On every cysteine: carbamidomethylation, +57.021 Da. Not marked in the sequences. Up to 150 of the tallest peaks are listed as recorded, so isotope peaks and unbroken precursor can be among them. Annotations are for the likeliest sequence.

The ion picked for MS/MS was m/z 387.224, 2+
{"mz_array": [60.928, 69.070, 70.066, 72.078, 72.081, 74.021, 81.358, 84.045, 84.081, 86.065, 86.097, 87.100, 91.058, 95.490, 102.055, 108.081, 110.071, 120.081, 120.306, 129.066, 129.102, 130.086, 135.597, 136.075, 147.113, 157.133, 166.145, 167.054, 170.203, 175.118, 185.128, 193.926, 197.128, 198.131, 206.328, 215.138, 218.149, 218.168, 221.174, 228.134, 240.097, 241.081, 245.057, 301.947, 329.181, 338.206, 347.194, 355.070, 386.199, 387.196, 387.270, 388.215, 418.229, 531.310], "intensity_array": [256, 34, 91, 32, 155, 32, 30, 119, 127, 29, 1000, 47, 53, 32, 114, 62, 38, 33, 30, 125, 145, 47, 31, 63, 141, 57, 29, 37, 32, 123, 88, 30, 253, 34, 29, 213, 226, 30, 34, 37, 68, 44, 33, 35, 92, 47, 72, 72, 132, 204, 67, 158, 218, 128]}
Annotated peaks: y1 +K 147.113; y2 +A 218.149; y3 +E 347.194; y4 +A 418.229; y5 +L 531.310; y1-H2O 129.102; y1-NH3 130.086; y3-H2O 329.181; b3-H2O 338.206; a1 102.055; a2 215.138; internal LA-CO 157.133; internal LA 185.128; immonium E-H2O 84.045; immonium K-NH3 84.081; immonium L/I 86.097; immonium L/I isotope 87.100
Candidate: ELLAEAK
How sure: weak, 40%
Competing matches: EILAEAK - weak, 40%; ELIAEAK - very weak, 15%
Precursor neutral mass: 772.433 Da

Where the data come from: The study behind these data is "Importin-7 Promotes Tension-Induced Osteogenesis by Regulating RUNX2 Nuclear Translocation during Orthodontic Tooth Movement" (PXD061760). Material from Rattus norvegicus was analysed. The sample: material: bone marrow mesenchymal stem cells (lysate); pull-down: anti-IPO7 antibody; extract: immunoprecipitate. Enzyme used for proteolysis: trypsin. Acquisition instrument: Q Exactive. The peak lists were processed by MaxQuant, which moves fragments of known charge to their 1+ m/z.